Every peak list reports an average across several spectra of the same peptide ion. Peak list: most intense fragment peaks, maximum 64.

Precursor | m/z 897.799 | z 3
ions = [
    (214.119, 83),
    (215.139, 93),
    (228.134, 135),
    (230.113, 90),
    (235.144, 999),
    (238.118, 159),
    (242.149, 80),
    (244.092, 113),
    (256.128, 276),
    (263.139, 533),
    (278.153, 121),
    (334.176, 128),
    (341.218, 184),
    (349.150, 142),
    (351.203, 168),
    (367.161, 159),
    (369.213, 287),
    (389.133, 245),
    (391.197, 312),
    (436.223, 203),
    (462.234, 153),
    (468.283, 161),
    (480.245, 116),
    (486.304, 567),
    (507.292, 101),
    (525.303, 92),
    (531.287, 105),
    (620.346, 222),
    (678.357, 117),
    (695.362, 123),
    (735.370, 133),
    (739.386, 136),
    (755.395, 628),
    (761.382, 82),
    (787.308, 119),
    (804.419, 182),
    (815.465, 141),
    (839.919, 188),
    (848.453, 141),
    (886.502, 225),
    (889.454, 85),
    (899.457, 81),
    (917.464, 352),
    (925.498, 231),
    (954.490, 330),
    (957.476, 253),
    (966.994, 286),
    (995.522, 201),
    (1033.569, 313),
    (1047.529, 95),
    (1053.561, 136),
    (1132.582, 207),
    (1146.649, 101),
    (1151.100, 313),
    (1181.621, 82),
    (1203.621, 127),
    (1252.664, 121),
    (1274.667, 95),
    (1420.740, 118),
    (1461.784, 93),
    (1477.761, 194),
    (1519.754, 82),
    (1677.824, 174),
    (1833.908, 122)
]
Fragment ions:
278.153 → y2
436.223 → y4
620.346 → y6
735.370 → y7
848.453 → y8
995.522 → y9
1132.582 → y10
1203.621 → y11
1274.667 → y12
1519.754 → y15
1677.824 → y17
1833.908 → y19
917.464 → y19++
966.994 → y20++
1151.100 → y24++
263.139 → b2
391.197 → b3
235.144 → a2
214.119 → int GVG
215.139 → int TI
228.134 → int VQ
238.118 → int PGT-H2O
242.149 → int ALG
256.128 → int PGT
369.213 → int PGTI
468.283 → int PGTIV
525.303 → int PGTIVG
Possible sequences:
* YVQPGTIVGVGTGSTAAHFIDALGTMK (confidence 99%)
Modified residues: none; Share of listed intensity explained: 48%; Cleavages seen: 15 of 26; Taxon: Escherichia coli

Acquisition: The sample was taken from Escherichia coli. MS2 fragmentation method: HCD.